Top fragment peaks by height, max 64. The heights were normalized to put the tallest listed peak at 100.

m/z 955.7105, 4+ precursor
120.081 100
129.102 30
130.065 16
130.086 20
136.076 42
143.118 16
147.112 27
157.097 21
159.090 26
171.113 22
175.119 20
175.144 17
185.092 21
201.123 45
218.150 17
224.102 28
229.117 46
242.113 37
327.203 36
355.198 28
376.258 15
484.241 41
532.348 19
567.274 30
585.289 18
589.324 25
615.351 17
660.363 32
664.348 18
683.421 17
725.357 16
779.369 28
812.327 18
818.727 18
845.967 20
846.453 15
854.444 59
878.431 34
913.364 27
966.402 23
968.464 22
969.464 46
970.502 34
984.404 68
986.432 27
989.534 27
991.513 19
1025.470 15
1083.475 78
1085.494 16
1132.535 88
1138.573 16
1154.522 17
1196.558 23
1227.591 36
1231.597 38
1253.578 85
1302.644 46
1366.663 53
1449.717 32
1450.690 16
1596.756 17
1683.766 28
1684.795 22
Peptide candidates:
1. VEMEDAHTAVIGLPSGLETWSFFAVYDGHAGSQVAK, probability 0.99
Modified residues: none
Precursor error: -3.2 ppm
Intensity explained: 72%
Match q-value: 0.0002
Source protein: Protein phosphatase 1A (Ppm1a, P49443)
Protein's organism: Mus musculus
Precursor neutral mass: 3818.813 Da
Order not shown by the fragments: V1-E2, M3-H7, P14-S21, G28-H29, G31-V34
Peak assignments:
mz,ion
120.081,immonium F
1132.535,y11+
1253.578,b12+
1083.475,b10+
984.404,b9+
854.444,y9+
1366.663,b13+
969.464,y10+
1302.644,y13+
229.117,b2+
201.123,a2+
136.076,immonium Y
484.241,int. PSGLE
1231.597,y12+
242.113,int. PSG
1227.591,y23++
660.363,y7+
1449.717,y14+
129.102,y1-H2O+
355.198,int. GLPS
224.102,int. PSG-H2O
147.112,y1+
913.364,b8+
159.090,immonium W
589.324,y6+
1196.558,b11+
966.402,b9-H2O+
171.113,int. AV
157.097,int. PS-CO
185.092,int. PS
130.086,y1-NH3+
585.289,int. PSGLET
812.327,b7+
818.727,y23+++
218.150,y2+
1596.756,y15+
143.118,int. AV-CO
725.357,y14++

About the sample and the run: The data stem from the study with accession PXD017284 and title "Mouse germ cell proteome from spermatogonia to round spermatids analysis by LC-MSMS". The sample under study is from Mus musculus. Experimental condition: material: male germ cells; fraction: fraction 4. Protease used: trypsin. The peptide ions were fragmented by HCD; the mass spectrometer was Q Exactive HF.